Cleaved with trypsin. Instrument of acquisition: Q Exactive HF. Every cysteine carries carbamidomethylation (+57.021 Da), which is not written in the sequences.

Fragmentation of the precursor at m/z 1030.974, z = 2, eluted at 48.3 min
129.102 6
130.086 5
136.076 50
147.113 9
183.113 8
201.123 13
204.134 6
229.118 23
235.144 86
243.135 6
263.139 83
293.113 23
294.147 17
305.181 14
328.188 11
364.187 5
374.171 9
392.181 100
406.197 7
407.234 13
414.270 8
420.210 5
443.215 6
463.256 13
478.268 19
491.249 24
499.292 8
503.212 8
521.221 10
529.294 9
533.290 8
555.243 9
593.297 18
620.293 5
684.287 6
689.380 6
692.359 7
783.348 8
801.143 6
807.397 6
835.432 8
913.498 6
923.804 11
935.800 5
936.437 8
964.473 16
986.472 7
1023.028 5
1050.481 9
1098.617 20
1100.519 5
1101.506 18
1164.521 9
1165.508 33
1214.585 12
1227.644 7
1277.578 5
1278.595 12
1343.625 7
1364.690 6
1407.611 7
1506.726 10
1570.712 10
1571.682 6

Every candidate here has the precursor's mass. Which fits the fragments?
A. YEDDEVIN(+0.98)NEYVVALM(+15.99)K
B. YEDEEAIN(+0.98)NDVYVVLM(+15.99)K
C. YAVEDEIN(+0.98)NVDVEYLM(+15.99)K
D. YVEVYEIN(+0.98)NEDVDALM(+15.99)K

Answer: D
b and y ions matched: 5 for A, 4 for B, 3 for C and 17 for D.

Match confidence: high
Close rivals: YVEVYEINN(+0.98)EDVDALM(+15.99)K - very low
Fragment matches under the best match:
mz,ion
392.18,b3
235.14,a2
263.14,b2
136.08,imm. Y
1165.51,y10
491.25,b4
229.12,internal VE
293.11,internal YE
478.27,y4
593.30,y5
1101.51,y10-CH4SO
294.15,y2
463.26,a4
201.12,internal VE-CO
407.23,y3
1278.60,y11
1214.59,y11-CH4SO
328.19,internal VEV
521.22,internal EVYE
1570.71,y13
529.29,y5-CH4SO
147.11,y1
1050.48,y9
374.17,b3-H2O
414.27,y4-CH4SO
936.44,y8
783.35,b6
406.20,internal YEI
1407.61,y12
986.47,y9-CH4SO
692.36,y6
1343.63,y12-CH4SO
807.40,y7
129.10,y1-H2O
243.14,internal EI
364.19,a3
130.09,y1-NH3